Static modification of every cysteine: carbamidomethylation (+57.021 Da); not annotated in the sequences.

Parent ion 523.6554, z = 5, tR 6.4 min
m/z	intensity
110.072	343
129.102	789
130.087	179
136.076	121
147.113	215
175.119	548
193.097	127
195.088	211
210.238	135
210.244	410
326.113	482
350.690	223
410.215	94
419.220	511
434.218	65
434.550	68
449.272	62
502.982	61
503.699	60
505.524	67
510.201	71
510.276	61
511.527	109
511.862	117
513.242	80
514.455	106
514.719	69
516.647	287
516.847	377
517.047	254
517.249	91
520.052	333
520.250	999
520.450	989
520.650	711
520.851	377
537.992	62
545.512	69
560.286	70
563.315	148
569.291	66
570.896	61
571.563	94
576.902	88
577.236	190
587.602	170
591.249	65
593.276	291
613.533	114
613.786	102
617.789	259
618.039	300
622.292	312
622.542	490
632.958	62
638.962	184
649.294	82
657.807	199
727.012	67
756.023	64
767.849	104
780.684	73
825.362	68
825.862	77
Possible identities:
- KGYSPTHREEEYGKN[+0.9840]HHNSSKK	95%
Chemical formula: C111H168N36O38 | Precursor mass error: +3.3 ppm | Taxon: Homo sapiens
Peak assignments: 110.072 (immonium H) | 129.102 (y1-H2O) | 130.087 (y1-NH3) | 136.076 (immonium Y) | 147.113 (y1) | 350.690 (y6++) | 410.215 (y7-H2O++) | 419.220 (y7++) | 434.218 (y11+++) | 434.550 (y11+++ iso1) | 449.272 (y4) | 520.052 (precursor-H2O^5) | 520.250 (y13+++) | 560.286 (y10-H2O++) | 563.315 (y5) | 569.291 (y10++) | 638.962 (b16+++) | 649.294 (b11-NH3++) | 657.807 (b11++) | 727.012 (y18+++) | 756.023 (y19+++) | 767.849 (b13++) | 780.684 (b20+++)

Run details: The sample was obtained from Homo sapiens. The protease here was trypsin. Note that fragmentation was by HCD.